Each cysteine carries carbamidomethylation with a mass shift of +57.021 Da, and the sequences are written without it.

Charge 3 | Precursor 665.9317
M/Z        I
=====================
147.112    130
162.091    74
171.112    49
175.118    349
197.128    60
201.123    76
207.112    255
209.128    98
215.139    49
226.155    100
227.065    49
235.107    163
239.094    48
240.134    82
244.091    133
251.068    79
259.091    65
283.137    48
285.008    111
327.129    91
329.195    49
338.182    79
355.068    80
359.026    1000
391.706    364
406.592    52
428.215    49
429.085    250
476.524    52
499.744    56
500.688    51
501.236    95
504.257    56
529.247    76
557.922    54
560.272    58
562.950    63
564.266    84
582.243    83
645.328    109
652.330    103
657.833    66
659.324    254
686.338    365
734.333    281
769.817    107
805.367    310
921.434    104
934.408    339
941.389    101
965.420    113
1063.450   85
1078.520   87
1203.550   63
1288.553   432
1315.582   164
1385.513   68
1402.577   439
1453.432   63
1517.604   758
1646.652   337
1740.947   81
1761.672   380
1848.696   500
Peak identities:
| m/z | ion |
|---|---|
| 175.118 | y1 |
| 529.247 | y4 |
| 391.706 | y6^2 |
| 499.744 | y8^2 |
| 564.266 | y9^2 |
| 1402.577 | y11 |
| 1517.604 | y12 |
| 1646.652 | y13 |
| 1761.672 | y14 |
| 1848.696 | y15 |
| 235.107 | b2 |
| 207.112 | a2 |
Candidates, best first:
- FSDEDDCESEPRPPCR 99%
Mods: only the fixed ones
Formula: C79H118N24O33S2
Theoretical neutral mass: 1994.7735 Da
Precursor error: -0.1 ppm
Explained intensity: 36%
Bond coverage: 10 of 15
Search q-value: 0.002
Species: Homo sapiens
Cleavage: one end was not made by the enzyme
Residues whose order the peaks leave open: D6-C7, S9-E10, P11-R12, P13-C15

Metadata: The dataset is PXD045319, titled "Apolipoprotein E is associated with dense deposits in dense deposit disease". Organism(s): Homo sapiens. Experimental condition: material: laser-microdissected glomeruli (FFPE kidney biopsy); clinical group: dense deposit disease. The protease here was trypsin.